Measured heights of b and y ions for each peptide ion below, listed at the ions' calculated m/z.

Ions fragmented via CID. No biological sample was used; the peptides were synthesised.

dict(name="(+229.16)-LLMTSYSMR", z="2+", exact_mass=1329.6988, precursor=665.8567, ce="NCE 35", mz=[988.459,643.287,343.254,456.338,875.375,587.379,775.459,1025.554,744.334,688.427,938.522,1156.594,556.255,393.191,306.159,438.191], intensity=[100,70,59,58,58,48,42,36,33,29,27,18,11,5,2,1], ann=["y8+","y5+","b1+","b2+","y7+","b3+","b5+","b7+","y6+","b4+","b6+","b8+","y4+","y3+","y2+","y7++"])

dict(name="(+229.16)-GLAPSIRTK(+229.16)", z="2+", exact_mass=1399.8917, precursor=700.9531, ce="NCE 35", mz=[930.593,471.313,400.276,1001.630,287.192,376.276,477.323,465.800,462.795,655.398,1114.715,924.583,501.319,633.424,768.482,513.319,746.509,833.541,1025.630,557.861,568.366], intensity=[100,69,60,43,26,18,18,12,11,11,11,8,7,7,7,6,5,5,5,4,3], ann=["y6+","b3+","b2+","y7+","b1+","y1+","y2+","y6++","b7++","b5+","y8+","b7+","y7++","y3+","b6+","b8++","y4+","y5+","b8+","y8++","b4+"])

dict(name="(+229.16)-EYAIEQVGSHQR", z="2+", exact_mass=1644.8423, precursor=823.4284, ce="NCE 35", mz=[593.313,1287.644,940.460,706.397,584.290,522.276,811.417,1124.581,835.440,1053.544,359.213,963.498,1062.567,683.358,736.373,1471.738,1119.588,1206.620,527.268,672.343,644.326,1343.679,440.236,303.178,342.183,562.794], intensity=[100,83,78,74,65,63,62,62,61,61,60,54,46,38,38,30,25,20,16,14,12,11,10,6,1,1], ann=["b3+","y11+","y8+","b4+","y5+","b2+","y7+","y10+","b5+","y9+","b1+","b6+","b7+","y6+","b11++","b11+","b8+","b9+","y4+","b10++","y11++","b10+","y3+","y2+","y6++","y10++"])

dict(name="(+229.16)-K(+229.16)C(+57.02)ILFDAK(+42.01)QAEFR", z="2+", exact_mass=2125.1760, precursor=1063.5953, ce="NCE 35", mz=[891.468,1235.722,973.627,1539.762,587.428,618.365,1266.648,860.543,903.005,1153.564,747.459,1006.495,1120.695,802.965,1805.003,738.936,838.484,976.539,1379.732,322.187,1306.759,1476.865,820.431,1604.923,1952.072,522.267,650.326,1675.961,653.883], intensity=[100,84,13,13,12,11,11,10,10,10,9,9,9,8,8,7,6,6,6,5,5,5,4,4,4,2,2,2,1], ann=["y7+","b6+","b4+","y12+","b1+","b6++","y10+","b3+","b11++","y9+","b2+","y8+","b5+","b9++","b11+","b8++","b10++","b12++","y11+","y2+","b7+","b8+","y6+","b9+","b12+","y4+","y5+","b10+","b7++"])

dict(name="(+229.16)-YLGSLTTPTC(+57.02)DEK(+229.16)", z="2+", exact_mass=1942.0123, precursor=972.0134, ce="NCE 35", mz=[505.318,1438.708,978.476,1180.572,864.503,1079.524,763.455,1437.709,376.276,650.371,506.318,393.234,1550.793,563.339,1293.656,1380.688,1567.751,620.345,780.376,881.424,489.742,1163.651,1323.682,590.789,775.900,965.551,1062.603,540.266,647.332,690.848], intensity=[100,94,90,69,65,63,58,54,47,43,41,34,34,24,21,17,16,15,13,10,5,5,5,3,3,2,2,1,1,1], ann=["y2+","b11+","y6+","y8+","b6+","y7+","b5+","y11+","y1+","b4+","b2+","b1+","y12+","b3+","y9+","y10+","b12+","y3+","y4+","y5+","y6++","b9+","b10+","y8++","y12++","b7+","b8+","y7++","y9++","y10++"])

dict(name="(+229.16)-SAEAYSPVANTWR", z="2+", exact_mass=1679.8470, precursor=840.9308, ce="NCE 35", mz=[517.282,751.382,1164.580,588.319,930.479,1093.542,1034.536,388.239,1364.659,1293.622,843.447,1105.573,317.202,647.326,1219.616,1320.663,1506.743,361.198,576.289,462.246,746.394,935.467,465.743], intensity=[100,93,82,78,75,62,37,29,29,28,27,25,24,16,16,12,12,8,8,6,4,4,1], ann=["b3+","b5+","y10+","b4+","y8+","y9+","b8+","b2+","y12+","y11+","y7+","b9+","b1+","y5+","b10+","b11+","b12+","y2+","y4+","y3+","y6+","b7+","y8++"])

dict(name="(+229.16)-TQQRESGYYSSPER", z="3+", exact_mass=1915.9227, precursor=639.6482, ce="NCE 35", mz=[872.479,758.865,715.349,575.278,738.342,590.301,671.833,1045.458,372.222,793.863,459.276,488.246,587.335,958.427,401.214,508.770,901.405,959.511,1174.501,331.218,436.743,480.259,729.834,807.391,665.805,1179.596,244.627,523.233,1016.532,1342.659], intensity=[100,46,26,25,25,22,20,11,10,10,9,9,9,8,7,7,6,6,6,5,4,4,4,4,3,2,1,1,1,1], ann=["b5+","b11++","b10++","y5+","y6+","b8++","b9++","y9+","b4++","y13++","b2+","y4+","b3+","y8+","y3+","b7++","y7+","b6+","y10+","b1+","b5++","b6++","y12++","b12++","y11++","b8+","y4++","y9++","b7+","b9+"])

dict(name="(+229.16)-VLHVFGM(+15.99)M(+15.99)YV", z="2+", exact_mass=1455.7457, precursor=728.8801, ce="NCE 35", mz=[670.341,588.809,678.450,515.291,825.518,579.382,442.323,329.239,779.310,1029.575,878.379,428.185,882.540,1015.438,441.774,575.220,632.242,1128.522,564.764,281.150,413.263], intensity=[100,66,50,33,33,24,20,19,16,10,9,7,6,6,5,5,5,4,3,1,1], ann=["b9++","b8++","b4+","b7++","b5+","b3+","b2+","b1+","y6+","b7+","y7+","y3+","b6+","y8+","b6++","y4+","y5+","y9+","y9++","y2+","b5++"])

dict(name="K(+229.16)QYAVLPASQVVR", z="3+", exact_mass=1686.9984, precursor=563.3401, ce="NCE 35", mz=[466.792,756.436,757.451,410.250,378.722,707.916,435.264,360.716,819.493,869.520,932.577,486.324,720.424,274.187,515.318,550.837,588.346,594.353,658.382,968.589,175.119,325.197,484.798,501.314,520.317,659.383,373.256,601.848,649.387], intensity=[100,70,49,19,14,12,10,8,7,7,7,4,4,3,3,3,3,3,3,3,2,2,2,2,2,2,1,1,1], ann=["b6++","y7+","b12++","b5++","y7++","b11++","y8++","b4++","b5+","y8+","b6+","b2+","b4+","y2+","b7++","b8++","y5+","b9++","b10++","y9+","y1+","b3++","y9++","y4+","y10++","y6+","y3+","y11++","b3+"])

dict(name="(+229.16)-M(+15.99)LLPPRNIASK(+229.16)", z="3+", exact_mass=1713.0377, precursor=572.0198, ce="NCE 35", mz=[556.343,534.345,477.294,603.374,669.892,463.308,761.472,647.429,376.276,612.885,490.290,377.206,626.376,590.857,507.816,1014.626,700.427,381.240,953.580,1111.678], intensity=[100,79,57,56,47,39,38,26,25,25,19,17,12,10,7,4,3,1,1,1], ann=["y8++","y3+","b6++","b3+","b10++","y2+","y5+","y4+","y1+","y9++","b2+","b1+","b9++","b8++","y7++","y7+","b4+","y5++","b6+","y8+"])

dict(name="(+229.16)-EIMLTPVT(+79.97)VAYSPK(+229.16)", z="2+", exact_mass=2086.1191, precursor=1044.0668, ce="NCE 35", mz=[817.469,473.328,716.421,794.461,1013.590,893.529,1270.665,1173.612,376.276,603.337,723.424,560.361,472.297,808.422,914.522,359.213,1371.712,742.902,1364.710,1527.773,1074.543,1484.796,1614.805,1615.837,587.310,686.360,1194.604,1711.858,635.836,1293.673,1728.921], intensity=[100,52,47,40,33,30,30,29,28,26,22,20,19,16,15,12,10,9,8,8,5,4,4,4,3,3,3,3,2,2,2], ann=["b5+","y2+","b4+","y5+","b7+","y6+","y9+","y8+","y1+","b3+","y4+","y3+","b2+","y12++","b6+","b1+","y10+","y11++","b10+","b11+","y7+","y11+","b12+","y12+","y8++","y10++","b8+","b13+","y9++","b9+","y13+"])